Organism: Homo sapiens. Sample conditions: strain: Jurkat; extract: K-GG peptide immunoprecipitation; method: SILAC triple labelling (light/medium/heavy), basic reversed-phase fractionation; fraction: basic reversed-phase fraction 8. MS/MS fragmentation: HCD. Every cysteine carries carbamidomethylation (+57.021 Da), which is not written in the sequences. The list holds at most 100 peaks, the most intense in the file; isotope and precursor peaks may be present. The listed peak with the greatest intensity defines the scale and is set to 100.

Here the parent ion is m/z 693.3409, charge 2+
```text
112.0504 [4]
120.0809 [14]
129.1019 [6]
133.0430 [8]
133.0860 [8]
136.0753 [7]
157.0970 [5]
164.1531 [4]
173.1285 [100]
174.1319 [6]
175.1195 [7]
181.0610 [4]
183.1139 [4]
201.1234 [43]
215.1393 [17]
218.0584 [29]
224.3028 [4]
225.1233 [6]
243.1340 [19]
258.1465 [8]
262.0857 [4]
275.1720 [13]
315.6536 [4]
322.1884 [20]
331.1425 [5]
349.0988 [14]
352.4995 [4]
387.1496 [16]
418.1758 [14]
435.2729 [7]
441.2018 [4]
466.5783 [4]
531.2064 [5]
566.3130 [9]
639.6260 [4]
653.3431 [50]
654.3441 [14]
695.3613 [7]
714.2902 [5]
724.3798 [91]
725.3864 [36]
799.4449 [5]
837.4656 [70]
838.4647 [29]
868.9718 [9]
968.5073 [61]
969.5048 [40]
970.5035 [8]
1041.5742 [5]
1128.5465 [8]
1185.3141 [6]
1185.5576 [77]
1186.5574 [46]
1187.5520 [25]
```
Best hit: SLGCMLASMIFR
Certainty: confident, 99%
Chemical formula: C59H100N16O16S3
Mass error: +0.5 ppm
Share of listed intensity explained: 83%
Neutral mass: 1384.667 Da
Order taken from the database: S1-L2
Peak labels:
| m/z | ion |
|---|---|
| 175.1195 | y1 |
| 322.1884 | y2 |
| 435.2729 | y3 |
| 566.3130 | y4 |
| 653.3431 | y5 |
| 724.3798 | y6 |
| 837.4656 | y7 |
| 968.5073 | y8 |
| 1128.5465 | y9 |
| 1185.5576 | y10 |
| 201.1234 | b2 |
| 258.1465 | b3 |
| 418.1758 | b4 |
| 183.1139 | b2-H2O |
| 531.2064 | b5-H2O |
| 173.1285 | a2 |
| 218.0584 | int(GC) |
| 331.1425 | int(LGC) |
| 349.0988 | int(GCM) |
| 120.0809 | F immonium |
| 133.0430 | C(cam) immonium |
| 174.1319 | a2 isotope |
| 654.3441 | y5 isotope |
| 725.3864 | y6 isotope |
| 838.4647 | y7 isotope |
| 969.5048 | y8 isotope |
| 970.5035 | y8 2nd isotope |
| 1186.5574 | y10 isotope |
| 1187.5520 | y10 2nd isotope |